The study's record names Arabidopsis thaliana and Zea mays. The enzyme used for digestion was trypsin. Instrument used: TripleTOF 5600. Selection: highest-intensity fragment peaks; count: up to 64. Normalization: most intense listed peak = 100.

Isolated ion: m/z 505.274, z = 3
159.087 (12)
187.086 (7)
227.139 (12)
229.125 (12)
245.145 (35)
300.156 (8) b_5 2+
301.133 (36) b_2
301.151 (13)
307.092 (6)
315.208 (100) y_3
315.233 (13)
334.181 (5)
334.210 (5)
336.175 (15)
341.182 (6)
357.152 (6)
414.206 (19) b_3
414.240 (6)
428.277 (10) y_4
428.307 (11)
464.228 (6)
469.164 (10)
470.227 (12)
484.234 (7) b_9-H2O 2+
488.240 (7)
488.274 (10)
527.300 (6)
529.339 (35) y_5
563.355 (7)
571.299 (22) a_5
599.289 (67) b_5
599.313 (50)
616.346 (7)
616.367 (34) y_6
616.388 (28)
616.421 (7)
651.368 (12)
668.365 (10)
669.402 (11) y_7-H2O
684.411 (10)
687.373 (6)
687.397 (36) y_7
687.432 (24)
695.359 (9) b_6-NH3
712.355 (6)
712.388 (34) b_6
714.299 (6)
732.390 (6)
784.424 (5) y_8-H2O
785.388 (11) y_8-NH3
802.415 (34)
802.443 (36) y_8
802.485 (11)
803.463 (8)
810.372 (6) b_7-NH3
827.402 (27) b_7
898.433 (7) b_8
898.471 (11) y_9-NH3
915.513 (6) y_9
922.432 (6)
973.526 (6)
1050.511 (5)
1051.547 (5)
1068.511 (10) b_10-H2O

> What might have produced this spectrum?
YHIGQIDASTIPAK
Match confidence: 99%